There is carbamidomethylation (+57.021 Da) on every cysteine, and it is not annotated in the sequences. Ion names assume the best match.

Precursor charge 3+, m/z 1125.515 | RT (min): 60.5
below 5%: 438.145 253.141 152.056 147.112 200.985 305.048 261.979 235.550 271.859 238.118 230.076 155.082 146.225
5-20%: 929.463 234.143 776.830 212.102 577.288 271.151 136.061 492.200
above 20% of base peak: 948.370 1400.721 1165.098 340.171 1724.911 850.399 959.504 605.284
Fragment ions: y1 (147.112), y2 (234.143), y9 (959.504), y14 (1400.721), y17 (1724.911), y22++ (1165.098), b2 (271.151), b3 (438.145), b2-H2O (253.141), b3-H3PO4 (340.171), b8-H3PO4 (948.370), b13-H3PO4++ (776.830), int PG (155.082), int PN (212.102), int PPCH (492.200), int PPCHL (605.284)
Top hit: RNS(+79.97)PMAQT(+79.97)PPCHLPNIPGVTSPGTLIEDSK
Reliability: highly likely, 90%
Molecular formula: C137H226N40O51P2S2; Monoisotopic mass: 3373.5237 Da; Share of listed intensity explained: 83%; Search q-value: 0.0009; Protein match: Eukaryotic translation initiation factor 4E-binding protein 2 (EIF4EBP2, Q13542); Residues: 63-92; Species: Homo sapiens

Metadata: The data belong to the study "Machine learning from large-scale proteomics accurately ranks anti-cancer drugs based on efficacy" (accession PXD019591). Organism: Homo sapiens. The proteins had been digested by trypsin. MS instrument: Q Exactive Plus.